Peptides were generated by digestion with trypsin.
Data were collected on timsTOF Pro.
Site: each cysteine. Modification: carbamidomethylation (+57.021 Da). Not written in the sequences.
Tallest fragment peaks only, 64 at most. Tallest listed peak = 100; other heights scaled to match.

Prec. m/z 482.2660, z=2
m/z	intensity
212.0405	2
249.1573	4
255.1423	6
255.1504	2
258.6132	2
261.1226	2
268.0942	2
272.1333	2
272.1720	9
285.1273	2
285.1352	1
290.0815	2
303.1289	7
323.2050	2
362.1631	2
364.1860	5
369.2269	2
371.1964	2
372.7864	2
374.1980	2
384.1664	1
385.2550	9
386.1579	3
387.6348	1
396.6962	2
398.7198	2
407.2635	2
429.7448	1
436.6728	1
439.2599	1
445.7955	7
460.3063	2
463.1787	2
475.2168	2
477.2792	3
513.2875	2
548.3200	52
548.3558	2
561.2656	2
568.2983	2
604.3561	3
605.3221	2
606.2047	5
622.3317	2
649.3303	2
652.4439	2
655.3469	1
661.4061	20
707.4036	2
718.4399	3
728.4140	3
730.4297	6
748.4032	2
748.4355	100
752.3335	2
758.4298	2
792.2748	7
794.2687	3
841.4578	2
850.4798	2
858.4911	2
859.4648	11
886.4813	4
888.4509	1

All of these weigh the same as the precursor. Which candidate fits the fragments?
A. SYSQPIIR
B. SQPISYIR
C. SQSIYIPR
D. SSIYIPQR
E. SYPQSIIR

C, SQSIYIPR. Tally of matched b and y ions: 0 for A, 1 for B, 6 for C, 0 for D and 0 for E.

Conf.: 99%
Fragment assignments:
ion	m/z
y6	748.4355
y4	548.3200
y5	661.4061
y7-17	859.4648
y3	385.2550
y2	272.1720
b3	303.1289
y6-18	730.4297
y2-17	255.1423
SIY internal	364.1860
b5-18	561.2656
y7-18	858.4911
y7-18(2+)	429.7448